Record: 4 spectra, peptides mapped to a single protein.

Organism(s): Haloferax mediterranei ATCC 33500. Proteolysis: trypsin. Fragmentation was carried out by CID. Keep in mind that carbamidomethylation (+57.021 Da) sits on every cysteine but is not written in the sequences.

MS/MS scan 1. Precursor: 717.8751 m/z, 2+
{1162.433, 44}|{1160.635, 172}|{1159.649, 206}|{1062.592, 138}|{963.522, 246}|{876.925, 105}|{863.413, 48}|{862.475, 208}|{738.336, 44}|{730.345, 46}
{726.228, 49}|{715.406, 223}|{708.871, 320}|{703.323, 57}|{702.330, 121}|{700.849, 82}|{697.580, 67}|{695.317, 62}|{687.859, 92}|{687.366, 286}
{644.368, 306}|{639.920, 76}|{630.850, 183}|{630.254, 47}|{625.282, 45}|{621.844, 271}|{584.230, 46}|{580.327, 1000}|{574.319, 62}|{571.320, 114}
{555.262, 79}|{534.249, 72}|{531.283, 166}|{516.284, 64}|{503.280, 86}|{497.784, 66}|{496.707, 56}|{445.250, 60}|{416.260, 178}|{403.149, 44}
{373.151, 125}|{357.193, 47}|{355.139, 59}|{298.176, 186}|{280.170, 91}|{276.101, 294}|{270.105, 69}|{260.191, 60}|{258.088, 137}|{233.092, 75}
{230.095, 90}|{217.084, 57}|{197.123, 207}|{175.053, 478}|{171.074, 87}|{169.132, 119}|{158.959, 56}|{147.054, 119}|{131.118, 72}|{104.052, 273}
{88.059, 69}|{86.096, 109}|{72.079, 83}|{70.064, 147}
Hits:
- [Carbamyl]-MTPVTFALDLQR, probability 90%
Ion assignments: P immonium 70.064, V immonium 72.079, L/I immonium 86.096, M immonium 104.052, b1 175.053, b2-H2O 258.088, b2 276.101, int(TPV) 298.176, b3-H2O 355.139, b3 373.151, y3 416.260, int(PVTFA) 516.284, y4 531.283, b5-H2O 555.262, y10-H2O++ 571.320, y10++ 580.327, y11-H2O++ 621.844, y11++ 630.850, y5 644.368, b6-H2O 702.330, precursor-H2O++ 708.871, y6 715.406, y7 862.475, y8 963.522, y9 1062.592, y10 1159.649

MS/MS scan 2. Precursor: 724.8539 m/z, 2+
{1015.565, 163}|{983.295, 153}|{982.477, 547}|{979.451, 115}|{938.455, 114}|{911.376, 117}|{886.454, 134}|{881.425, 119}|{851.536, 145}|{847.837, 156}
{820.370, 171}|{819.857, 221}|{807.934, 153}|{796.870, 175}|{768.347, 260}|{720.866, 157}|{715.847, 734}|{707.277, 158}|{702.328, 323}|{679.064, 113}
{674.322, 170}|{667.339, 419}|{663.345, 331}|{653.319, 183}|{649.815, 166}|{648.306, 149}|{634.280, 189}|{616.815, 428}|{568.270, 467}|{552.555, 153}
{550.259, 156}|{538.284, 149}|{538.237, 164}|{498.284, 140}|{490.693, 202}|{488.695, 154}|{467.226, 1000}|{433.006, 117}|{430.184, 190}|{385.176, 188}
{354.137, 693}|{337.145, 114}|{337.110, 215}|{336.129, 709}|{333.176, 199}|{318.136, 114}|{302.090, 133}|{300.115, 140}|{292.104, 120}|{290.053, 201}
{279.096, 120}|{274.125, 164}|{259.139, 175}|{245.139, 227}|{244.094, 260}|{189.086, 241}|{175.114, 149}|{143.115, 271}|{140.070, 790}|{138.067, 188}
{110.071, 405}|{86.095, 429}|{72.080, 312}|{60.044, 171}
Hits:
- DTHLTLDDYVTR, probability 99%
Ion assignments: V immonium 72.080, L/I immonium 86.095, H immonium 110.071, a2 189.086, y2-NH3 259.139, int(DY) 279.096, b3-H2O 336.129, b3 354.137, b4 467.226, y4 538.284, b5-H2O 550.259, b5 568.270, y10++ 616.815, y5 653.319, b6-H2O 663.345, y11++ 667.339, precursor-H2O++ 715.847, y6 768.347, y7 881.425, y8 982.477

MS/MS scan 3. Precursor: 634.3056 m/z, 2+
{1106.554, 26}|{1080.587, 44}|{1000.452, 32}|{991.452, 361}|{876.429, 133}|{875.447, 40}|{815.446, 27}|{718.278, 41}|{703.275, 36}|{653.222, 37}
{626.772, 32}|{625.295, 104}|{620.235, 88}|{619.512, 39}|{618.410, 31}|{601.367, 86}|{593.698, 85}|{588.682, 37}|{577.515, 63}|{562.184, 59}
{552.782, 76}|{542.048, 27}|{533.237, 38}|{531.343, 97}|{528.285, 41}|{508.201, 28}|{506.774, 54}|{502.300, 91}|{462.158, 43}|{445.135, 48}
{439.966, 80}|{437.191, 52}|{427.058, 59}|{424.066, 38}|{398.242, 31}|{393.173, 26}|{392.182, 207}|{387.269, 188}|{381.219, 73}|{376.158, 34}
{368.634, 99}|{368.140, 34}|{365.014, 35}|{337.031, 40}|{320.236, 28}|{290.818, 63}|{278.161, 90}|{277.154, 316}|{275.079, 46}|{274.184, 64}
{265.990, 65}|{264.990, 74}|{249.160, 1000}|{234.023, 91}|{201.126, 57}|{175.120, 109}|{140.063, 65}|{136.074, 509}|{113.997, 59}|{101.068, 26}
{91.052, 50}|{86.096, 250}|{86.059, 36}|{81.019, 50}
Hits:
- YIDN[Deamidated]CVDIVR, probability 99%
Ion assignments: L/I immonium 86.096, Y immonium 136.074, y1 175.120, a2 249.160, y2 274.184, b2 277.154, y3 387.269, b3 392.182, y4 502.300, y5 601.367, precursor-H2O++ 625.295, y7 876.429, y8 991.452

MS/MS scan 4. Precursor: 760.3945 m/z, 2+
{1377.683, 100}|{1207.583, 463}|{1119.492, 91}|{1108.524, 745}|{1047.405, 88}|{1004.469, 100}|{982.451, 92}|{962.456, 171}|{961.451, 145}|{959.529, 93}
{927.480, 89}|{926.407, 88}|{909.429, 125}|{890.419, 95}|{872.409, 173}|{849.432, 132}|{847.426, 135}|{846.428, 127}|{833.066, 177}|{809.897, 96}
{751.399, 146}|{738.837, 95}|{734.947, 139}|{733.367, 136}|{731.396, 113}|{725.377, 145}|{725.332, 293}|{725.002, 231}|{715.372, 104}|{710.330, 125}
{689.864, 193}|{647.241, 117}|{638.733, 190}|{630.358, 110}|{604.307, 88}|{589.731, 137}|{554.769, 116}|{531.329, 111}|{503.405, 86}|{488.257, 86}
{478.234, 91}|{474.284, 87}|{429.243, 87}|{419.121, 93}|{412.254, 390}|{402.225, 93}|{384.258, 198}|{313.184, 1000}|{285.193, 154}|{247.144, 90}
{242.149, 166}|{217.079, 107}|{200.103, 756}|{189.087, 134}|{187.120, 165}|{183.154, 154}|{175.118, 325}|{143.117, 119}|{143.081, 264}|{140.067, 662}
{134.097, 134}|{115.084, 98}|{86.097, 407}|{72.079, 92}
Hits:
- AAGLVFDDTGGVLER, probability 99%
Ion assignments: V immonium 72.079, L/I immonium 86.097, b2 143.081, y1 175.118, int(DT-CO) 189.087, b3 200.103, int(DT) 217.079, int(AGL) 242.149, int(VF) 247.144, a4 285.193, b4 313.184, a5 384.258, b5 412.254, y10++ 554.769, y11++ 604.307, y6 630.358, y7 731.396, precursor-H2O++ 751.399, y8 846.428, y8 iso1 847.426, b9-H2O 872.409, b9 890.419, y9 961.451, y9 iso1 962.456, b11 1004.469, y10 1108.524, y11 1207.583, y13 1377.683

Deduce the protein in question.
Poly(3-hydroxyalkanoate) polymerase subunit PhaC (phaC, I3R9Z4).

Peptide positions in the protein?
MTPVTFALDLQR (1-12), DTHLTLDDYVTR (115-126), YIDNCVDIVR (127-136), AAGLVFDDTGGVLER (174-188).

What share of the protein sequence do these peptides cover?
Covered residues: 49/492 (10%).